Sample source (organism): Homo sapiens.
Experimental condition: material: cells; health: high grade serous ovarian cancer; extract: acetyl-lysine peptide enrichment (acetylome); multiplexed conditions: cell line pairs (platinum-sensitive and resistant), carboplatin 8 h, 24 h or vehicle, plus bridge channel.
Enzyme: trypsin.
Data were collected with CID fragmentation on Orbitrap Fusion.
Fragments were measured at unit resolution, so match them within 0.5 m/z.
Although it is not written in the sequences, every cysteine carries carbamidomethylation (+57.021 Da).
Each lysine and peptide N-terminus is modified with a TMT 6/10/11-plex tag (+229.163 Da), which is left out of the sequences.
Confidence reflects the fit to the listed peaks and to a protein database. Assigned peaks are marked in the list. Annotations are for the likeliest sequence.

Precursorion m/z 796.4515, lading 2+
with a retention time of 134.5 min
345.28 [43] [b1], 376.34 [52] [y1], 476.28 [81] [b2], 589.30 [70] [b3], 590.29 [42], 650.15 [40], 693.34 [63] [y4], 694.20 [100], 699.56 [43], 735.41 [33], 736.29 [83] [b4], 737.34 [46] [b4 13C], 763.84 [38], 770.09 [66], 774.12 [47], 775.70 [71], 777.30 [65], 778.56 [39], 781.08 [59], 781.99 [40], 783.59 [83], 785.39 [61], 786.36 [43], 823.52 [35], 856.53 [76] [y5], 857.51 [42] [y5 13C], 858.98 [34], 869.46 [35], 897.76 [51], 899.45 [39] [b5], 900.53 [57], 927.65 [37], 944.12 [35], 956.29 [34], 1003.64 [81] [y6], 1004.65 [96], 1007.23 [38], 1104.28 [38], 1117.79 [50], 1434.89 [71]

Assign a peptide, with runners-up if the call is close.
DMIFYGFLK
Confidence: 99%

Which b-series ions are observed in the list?
b1, b2, b3, b4 and b5.

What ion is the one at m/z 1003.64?
At m/z 1003.64: y6, corresponding to the last 6 residues (FYGFLK), charge 1+.

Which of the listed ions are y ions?
y1, y4, y5 and y6.

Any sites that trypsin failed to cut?
No missed cleavages.